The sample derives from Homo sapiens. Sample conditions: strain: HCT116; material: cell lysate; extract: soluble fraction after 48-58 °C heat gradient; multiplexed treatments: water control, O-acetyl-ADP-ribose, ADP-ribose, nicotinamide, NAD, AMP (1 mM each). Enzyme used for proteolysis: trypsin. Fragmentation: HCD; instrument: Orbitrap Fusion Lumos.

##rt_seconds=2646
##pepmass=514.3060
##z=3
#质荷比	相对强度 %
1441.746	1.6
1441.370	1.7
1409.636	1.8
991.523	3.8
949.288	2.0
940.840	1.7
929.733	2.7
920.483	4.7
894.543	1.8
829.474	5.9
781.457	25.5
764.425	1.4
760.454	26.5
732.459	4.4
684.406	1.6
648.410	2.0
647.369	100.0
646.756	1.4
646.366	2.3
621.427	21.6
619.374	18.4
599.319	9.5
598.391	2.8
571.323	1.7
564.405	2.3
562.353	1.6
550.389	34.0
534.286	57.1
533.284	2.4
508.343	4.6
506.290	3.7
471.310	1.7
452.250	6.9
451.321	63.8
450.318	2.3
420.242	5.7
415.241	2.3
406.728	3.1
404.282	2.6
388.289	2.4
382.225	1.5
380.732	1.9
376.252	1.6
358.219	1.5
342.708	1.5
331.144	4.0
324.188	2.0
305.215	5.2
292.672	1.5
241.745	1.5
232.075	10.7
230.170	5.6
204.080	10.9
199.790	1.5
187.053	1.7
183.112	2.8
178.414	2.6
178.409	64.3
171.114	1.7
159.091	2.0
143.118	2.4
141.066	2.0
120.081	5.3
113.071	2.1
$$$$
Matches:
  (tmtpro)-DNLIC(cam)AVK(tmtpro) (99%)
Chemical formula: C55[13C]14H119N13[15N]4O19S; Precursor error: +1.4 ppm; Share of listed intensity explained: 70%; Source protein: Polyadenylate-binding protein-interacting protein 1 (PAIP1, Q9H074); Taxon: Homo sapiens; Precursor neutral mass: 1539.896 Da
Annotated peaks: 647.37 b3 | 451.32 y1 | 534.29 b2 | 550.39 y2 | 760.45 b4 | 781.46 y4 | 621.43 y3 | 619.37 a3 | 204.08 int(C(cam)A-28) | 232.08 int(C(cam)A) | 420.24 b1 | 305.22 cleaved tag | 920.48 b5 | 732.46 a4 | 331.14 int(C(cam)AV) | 991.52 b6 | 506.29 a2 | 143.12 int(AV-28) | 894.54 y5 | 171.11 int(AV) | 764.43 y4-17